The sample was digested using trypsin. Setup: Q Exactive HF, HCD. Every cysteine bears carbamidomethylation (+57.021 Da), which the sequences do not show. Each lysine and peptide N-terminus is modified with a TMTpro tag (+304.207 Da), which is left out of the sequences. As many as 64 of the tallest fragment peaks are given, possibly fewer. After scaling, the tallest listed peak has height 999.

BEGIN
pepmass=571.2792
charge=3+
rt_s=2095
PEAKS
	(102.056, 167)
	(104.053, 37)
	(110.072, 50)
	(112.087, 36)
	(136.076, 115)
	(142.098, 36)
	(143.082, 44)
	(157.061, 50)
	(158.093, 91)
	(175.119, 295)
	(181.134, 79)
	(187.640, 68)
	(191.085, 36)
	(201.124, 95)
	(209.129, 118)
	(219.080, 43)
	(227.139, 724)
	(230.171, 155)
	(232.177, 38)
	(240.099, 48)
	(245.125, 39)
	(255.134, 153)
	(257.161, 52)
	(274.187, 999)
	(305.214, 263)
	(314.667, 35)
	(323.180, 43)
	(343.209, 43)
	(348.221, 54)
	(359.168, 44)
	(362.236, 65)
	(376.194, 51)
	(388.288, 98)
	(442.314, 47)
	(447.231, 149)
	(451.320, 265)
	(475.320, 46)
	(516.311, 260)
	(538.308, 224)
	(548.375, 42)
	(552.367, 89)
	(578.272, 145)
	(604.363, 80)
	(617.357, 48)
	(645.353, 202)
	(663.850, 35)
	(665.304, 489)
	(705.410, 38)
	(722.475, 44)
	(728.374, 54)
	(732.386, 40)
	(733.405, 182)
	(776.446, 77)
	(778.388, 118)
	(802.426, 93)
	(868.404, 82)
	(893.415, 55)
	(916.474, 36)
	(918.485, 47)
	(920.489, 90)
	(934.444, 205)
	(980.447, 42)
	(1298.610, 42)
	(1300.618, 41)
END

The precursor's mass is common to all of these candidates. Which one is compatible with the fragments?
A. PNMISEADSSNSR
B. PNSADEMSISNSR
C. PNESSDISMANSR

Option C, PNESSDISMANSR.

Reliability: very high
Peak labels:
imm E: 102.056
imm M: 104.053
imm R-NH3: 112.087
y1-NH3: 158.093
y1: 175.119
y2-NH3: 245.125
whole tag: 305.214
y3-NH3: 359.168
y3: 376.194
y4: 447.231
b2: 516.311
y5: 578.272
a3: 617.357
b3: 645.353
y6: 665.304
b4: 732.386
y7: 778.388
y8: 893.415
b6: 934.444
y9: 980.447